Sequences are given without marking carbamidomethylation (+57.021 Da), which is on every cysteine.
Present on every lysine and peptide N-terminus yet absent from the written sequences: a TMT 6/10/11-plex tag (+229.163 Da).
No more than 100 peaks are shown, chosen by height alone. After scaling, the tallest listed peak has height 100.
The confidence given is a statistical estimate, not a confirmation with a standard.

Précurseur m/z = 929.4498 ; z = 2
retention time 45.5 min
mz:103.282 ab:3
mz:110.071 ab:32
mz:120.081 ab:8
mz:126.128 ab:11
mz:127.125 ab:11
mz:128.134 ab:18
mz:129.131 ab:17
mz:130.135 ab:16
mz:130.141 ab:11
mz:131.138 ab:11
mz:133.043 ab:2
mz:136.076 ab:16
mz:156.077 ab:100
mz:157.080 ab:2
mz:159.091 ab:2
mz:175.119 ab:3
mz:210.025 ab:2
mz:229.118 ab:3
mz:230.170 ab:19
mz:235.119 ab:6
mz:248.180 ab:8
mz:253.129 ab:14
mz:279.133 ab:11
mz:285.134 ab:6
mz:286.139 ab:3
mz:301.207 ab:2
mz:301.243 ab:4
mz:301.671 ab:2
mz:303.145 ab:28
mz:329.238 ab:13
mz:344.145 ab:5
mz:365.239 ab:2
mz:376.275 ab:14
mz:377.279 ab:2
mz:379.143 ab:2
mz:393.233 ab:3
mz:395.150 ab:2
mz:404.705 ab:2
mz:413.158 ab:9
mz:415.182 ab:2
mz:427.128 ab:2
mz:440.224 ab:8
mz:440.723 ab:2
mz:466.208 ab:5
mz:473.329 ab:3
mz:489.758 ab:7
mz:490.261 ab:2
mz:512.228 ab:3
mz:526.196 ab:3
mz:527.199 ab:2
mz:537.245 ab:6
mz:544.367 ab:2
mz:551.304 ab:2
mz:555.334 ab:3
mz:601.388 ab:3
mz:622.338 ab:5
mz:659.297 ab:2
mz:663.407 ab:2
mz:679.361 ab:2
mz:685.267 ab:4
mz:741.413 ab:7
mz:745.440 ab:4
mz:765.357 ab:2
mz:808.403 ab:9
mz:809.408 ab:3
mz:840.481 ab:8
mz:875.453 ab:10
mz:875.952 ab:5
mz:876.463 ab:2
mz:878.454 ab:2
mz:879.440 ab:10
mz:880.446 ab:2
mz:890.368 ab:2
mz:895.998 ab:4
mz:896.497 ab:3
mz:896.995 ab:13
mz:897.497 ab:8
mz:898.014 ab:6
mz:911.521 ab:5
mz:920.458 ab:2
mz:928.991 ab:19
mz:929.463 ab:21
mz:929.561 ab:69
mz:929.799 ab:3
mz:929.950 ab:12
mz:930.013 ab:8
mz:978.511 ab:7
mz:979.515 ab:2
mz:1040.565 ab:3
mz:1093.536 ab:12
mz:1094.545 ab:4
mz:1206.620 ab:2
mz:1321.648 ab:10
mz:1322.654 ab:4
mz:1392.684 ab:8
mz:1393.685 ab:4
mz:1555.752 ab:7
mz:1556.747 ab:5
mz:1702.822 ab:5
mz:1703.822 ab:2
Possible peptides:
* YGTAGEAVDLDAYFH, 0.99
Elemental formula: C82[13C]4H121N18[15N]O27 | Calculated monoisotopic mass: 1856.8784 Da | Explained intensity: 54% | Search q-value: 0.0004 | Protein: 5-methyltetrahydropteroyltriglutamate--homocysteine methyltransferase (metE, A0ABX6NJU3) | Precursor neutral mass: 1856.885 Da | Cleavage: one end was not made by the enzyme | Order not shown by the fragments: G2-T3
Annotated peaks: [(110.071, "immonium H"), (120.081, "immonium F"), (126.128, "reporter"), (127.125, "reporter"), (128.134, "reporter"), (129.131, "reporter"), (130.135, "reporter"), (130.141, "reporter"), (131.138, "reporter"), (136.076, "immonium Y"), (156.077, "y1"), (157.080, "y1 isotope"), (229.118, "DL internal"), (230.170, "cleaved tag"), (285.134, "y2-H2O"), (286.139, "AVD internal"), (303.145, "y2"), (344.145, "DLD internal"), (365.239, "a1"), (393.233, "b1"), (415.182, "EAVD internal"), (466.208, "y3"), (537.245, "y4"), (551.304, "b3"), (622.338, "b4"), (679.361, "b5"), (765.357, "y6"), (808.403, "b6"), (809.408, "b6 isotope"), (879.440, "b7"), (880.446, "b7 isotope"), (978.511, "b8"), (979.515, "b8 isotope"), (1093.536, "b9"), (1094.545, "b9 isotope"), (1206.620, "b10"), (1321.648, "b11"), (1322.654, "b11 isotope"), (1392.684, "b12"), (1393.685, "b12 isotope"), (1555.752, "b13"), (1556.747, "b13 isotope"), (1702.822, "b14"), (1703.822, "b14 isotope")]

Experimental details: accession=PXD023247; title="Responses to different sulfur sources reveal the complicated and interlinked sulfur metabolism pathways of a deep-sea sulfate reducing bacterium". Biological source: Oceanidesulfovibrio marinus. Sample conditions: run type: fraction series; strain: CS1; material: cells. The protease here was trypsin. The spectra come from Q Exactive Plus, and fragmentation was by HCD.